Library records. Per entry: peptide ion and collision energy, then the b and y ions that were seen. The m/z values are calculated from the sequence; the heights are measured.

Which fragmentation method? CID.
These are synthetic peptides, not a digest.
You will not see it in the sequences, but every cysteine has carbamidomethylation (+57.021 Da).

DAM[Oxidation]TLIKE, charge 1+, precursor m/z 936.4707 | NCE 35
276.155:7 (y2) | 334.107:11 (b3) | 389.239:18 (y3)
435.154:16 (b4) | 502.324:30 (y4) | 548.238:82 (b5)
603.371:21 (y5) | 661.323:100 (b6) | 750.407:14 (y6)
789.417:63 (b7) | 821.444:79 (y7)

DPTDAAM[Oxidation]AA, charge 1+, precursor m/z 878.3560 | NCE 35
379.165:1 (y4) | 429.162:2 (b4) | 450.202:2 (y5)
500.199:7 (b5) | 565.229:3 (y6) | 571.236:18 (b6)
666.276:4 (y7) | 718.271:46 (b7) | 763.329:2 (y8)
789.308:100 (b8)

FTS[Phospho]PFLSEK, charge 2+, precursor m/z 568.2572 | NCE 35
249.123:29 (b2) | 276.155:5 (y2) | 360.700:3 (y6^2+)
363.187:42 (y3) | 416.122:33 (b3) | 444.199:3 (y7^2+)
476.271:17 (y4) | 494.723:13 (y8^2+) | 513.174:2 (b4)
623.340:10 (y5) | 660.243:4 (b5) | 720.393:100 (y6)
773.327:4 (b6) | 887.391:57 (y7) | 988.439:9 (y8)
989.402:6 (b8)

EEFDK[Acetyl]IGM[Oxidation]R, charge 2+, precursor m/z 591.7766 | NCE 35
175.119:3 (y1) | 259.092:4 (b2) | 322.154:10 (y2)
331.686:1 (y5^2+) | 346.150:2 (b5^2+) | 379.176:100 (y3)
389.200:11 (y6^2+) | 402.692:2 (b6^2+) | 406.161:2 (b3)
431.203:3 (b7^2+) | 462.734:30 (y7^2+) | 492.260:50 (y4)
504.721:11 (b8^2+) | 521.188:15 (b4) | 527.255:3 (y8^2+)
662.365:15 (y5) | 691.293:6 (b5) | 777.392:17 (y6)
804.377:14 (b6) | 924.461:8 (y7) | 1008.434:4 (b8)
1053.503:1 (y8)